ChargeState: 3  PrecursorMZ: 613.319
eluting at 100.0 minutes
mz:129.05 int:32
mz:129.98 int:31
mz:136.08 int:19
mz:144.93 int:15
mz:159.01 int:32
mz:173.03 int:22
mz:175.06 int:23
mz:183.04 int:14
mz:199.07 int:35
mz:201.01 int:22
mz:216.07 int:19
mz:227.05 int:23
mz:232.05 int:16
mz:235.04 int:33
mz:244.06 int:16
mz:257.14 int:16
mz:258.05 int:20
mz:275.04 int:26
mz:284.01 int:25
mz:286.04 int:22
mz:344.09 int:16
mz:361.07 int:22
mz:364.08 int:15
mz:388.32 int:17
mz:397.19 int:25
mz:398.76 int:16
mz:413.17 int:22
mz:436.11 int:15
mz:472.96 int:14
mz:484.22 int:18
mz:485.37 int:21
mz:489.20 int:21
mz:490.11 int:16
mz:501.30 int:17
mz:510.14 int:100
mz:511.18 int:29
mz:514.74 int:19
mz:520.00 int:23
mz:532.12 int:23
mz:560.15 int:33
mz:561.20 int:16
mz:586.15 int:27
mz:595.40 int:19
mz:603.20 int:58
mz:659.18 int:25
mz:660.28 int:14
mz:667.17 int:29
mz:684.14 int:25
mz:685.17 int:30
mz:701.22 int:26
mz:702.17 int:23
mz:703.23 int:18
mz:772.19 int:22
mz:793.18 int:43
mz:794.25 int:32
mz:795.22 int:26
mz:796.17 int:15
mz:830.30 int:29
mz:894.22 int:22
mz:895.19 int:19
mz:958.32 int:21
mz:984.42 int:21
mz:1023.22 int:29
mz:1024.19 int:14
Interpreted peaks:
y1 +R: 175.06
y2 +G: 232.05
y3 +E: 361.07
y4 +K(+43.01): 532.12
y5 +A: 603.20
b4: 520.00
b5 +F: 667.17
b7 +QV: 894.22
b8 +E: 1023.22
y6-NH3: 685.17
b2-H2O: 258.05
y10++ or y5-NH3: 586.15
b8 isotope: 1024.19
ID: KFEDFQVELVAK(+43.01)EGR [90%]
Mods: carbamylation on K12
Elemental formula: C82H128N22O26
Calculated monoisotopic mass: 1836.9370 Da
Matched intensity: 22%
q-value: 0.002
Protein: Spectrin alpha chain, erythrocytic 1 (SPTA1, P02549)
Residues: 199-213
Organism: Homo sapiens
Order taken from the database: K1-D4, Q6-V7, L9-V10

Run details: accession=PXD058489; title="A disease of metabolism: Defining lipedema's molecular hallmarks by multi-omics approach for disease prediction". The sample was sourced from Homo sapiens. Conditions of this sample: run type: fraction series; material: subcutaneous adipose tissue; fraction: gel slice 1. Digestion protease: trypsin. Instrument used: Orbitrap Fusion Lumos. Fragment tolerance: 0.5 m/z.